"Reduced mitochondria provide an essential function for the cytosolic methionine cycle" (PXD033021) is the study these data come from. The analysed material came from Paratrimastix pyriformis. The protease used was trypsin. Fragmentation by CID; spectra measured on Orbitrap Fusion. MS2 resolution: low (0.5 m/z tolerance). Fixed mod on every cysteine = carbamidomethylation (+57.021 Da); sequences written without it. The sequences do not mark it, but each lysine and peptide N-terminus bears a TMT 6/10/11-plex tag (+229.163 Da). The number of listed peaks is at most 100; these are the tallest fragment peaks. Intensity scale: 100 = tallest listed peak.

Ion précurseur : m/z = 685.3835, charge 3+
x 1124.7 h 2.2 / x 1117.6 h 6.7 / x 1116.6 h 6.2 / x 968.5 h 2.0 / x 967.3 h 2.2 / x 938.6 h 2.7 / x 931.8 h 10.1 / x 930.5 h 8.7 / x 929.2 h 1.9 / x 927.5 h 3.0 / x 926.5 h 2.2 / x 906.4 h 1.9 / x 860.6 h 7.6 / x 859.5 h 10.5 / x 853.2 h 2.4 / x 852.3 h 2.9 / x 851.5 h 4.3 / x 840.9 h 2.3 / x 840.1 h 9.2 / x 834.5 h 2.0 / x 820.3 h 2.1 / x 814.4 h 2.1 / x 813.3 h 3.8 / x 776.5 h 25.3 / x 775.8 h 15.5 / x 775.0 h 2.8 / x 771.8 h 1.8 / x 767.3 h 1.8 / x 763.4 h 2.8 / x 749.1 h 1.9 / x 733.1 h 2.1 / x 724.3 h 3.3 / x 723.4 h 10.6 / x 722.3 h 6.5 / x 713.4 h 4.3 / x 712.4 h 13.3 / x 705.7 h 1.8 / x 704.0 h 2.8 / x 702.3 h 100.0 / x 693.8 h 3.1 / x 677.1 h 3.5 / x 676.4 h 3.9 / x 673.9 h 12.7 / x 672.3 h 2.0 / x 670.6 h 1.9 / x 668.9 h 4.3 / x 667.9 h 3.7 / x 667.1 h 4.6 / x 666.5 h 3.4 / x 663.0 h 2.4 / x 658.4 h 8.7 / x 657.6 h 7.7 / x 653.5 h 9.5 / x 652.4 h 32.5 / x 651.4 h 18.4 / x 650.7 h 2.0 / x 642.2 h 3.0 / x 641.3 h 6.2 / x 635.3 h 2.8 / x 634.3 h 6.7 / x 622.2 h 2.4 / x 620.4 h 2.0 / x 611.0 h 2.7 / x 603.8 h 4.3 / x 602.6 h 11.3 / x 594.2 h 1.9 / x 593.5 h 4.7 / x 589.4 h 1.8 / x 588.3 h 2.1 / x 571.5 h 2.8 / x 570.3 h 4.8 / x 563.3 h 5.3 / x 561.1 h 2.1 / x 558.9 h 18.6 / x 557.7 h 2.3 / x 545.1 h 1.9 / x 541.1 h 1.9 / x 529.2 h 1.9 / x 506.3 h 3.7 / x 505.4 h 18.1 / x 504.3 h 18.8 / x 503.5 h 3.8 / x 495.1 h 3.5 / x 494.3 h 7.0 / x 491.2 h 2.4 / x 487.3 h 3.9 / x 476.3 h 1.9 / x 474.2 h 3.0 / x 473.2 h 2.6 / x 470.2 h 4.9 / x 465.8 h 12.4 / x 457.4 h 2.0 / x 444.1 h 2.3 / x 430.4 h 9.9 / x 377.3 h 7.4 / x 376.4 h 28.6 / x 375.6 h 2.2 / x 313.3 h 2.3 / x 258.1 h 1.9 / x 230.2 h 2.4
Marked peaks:
ion	m/z
y1 +K	376.4
y3 +FQ[+0.9840]	652.4
y4 +A	723.4
y5 +Q	851.5
y6 +S	938.6
b3 +NLL	570.3
b4 +A	641.3
b5 +A	712.4
b6 +F	859.5
b6^2	430.4
b7 +A	930.5
b7^2	465.8
b9 +GE	1116.6
b9^2	558.9
b10^2 +S	602.6
b12^2 +QA	702.3
b13^2 +F	775.8
b14^2 +Q[+0.9840]	840.1
y2-18	487.3
y3-18	634.3
y1+i	377.3
b4+i	642.2
y3+i	653.5
b5+i	713.4
y4+i	724.3
y5+i	852.3
Assignment: NLLAAFAGESQAFQ[+0.9840]K [0.55]; alternatively NLLAAFAGESQ[+0.9840]AFQK [0.40]
The fragments leave the site open.
Taxon: Paratrimastix pyriformis | Neutral mass: 2053.129 Da